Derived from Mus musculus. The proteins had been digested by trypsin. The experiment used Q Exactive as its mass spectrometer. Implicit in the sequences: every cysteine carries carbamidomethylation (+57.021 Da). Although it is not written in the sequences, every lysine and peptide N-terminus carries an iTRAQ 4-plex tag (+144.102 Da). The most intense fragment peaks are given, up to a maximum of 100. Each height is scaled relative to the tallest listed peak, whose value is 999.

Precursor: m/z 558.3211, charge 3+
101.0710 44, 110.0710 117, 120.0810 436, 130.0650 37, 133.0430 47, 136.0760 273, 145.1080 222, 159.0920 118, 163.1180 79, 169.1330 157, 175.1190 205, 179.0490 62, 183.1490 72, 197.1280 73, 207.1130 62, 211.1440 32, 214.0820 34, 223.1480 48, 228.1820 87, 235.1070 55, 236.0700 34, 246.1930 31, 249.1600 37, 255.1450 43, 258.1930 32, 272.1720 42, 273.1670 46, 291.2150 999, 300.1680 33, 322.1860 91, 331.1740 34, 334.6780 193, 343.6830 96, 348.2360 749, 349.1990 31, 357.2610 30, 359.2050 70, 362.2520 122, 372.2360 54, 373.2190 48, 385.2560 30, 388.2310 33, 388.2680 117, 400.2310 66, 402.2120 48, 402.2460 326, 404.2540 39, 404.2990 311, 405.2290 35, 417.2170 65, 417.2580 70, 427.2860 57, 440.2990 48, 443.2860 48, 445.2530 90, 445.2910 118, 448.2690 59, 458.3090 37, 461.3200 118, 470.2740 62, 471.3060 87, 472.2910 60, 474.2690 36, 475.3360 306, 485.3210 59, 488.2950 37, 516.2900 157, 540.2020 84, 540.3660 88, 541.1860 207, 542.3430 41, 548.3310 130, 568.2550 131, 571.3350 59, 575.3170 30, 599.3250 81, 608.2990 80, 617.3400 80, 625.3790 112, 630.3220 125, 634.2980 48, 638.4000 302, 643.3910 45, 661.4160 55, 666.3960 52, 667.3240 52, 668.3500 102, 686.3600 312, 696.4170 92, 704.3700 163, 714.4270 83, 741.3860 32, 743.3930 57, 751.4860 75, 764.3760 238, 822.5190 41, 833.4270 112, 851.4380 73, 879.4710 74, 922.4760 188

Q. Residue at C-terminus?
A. Residue: lysine (K).

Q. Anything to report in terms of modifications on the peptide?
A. No, nothing to report.

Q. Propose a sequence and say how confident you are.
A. AATGATSFALYALK (0.99)

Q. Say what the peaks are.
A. {"291.2150": "y1", "404.2990": "y2", "475.3360": "y3", "638.4000": "y4", "751.4860": "y5", "822.5190": "y6", "388.2310": "b3", "445.2530": "b4", "516.2900": "b5", "617.3400": "b6", "704.3700": "b7", "851.4380": "b8", "922.4760": "b9", "458.3090": "y3-NH3", "599.3250": "b6-H2O", "686.3600": "b7-H2O", "833.4270": "b8-H2O", "417.2580": "a4", "488.2950": "a5", "120.0810": "imm. F", "136.0760": "imm. Y", "145.1080": "tag ion"}

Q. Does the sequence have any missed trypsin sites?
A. No site was missed.

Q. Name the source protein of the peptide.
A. Normal mucosa of esophagus-specific gene 1 protein (Nmes1, Q810Q5), residues 23 to 36.

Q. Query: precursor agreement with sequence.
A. The calculated m/z is 558.3219, so the error is -1.5 ppm.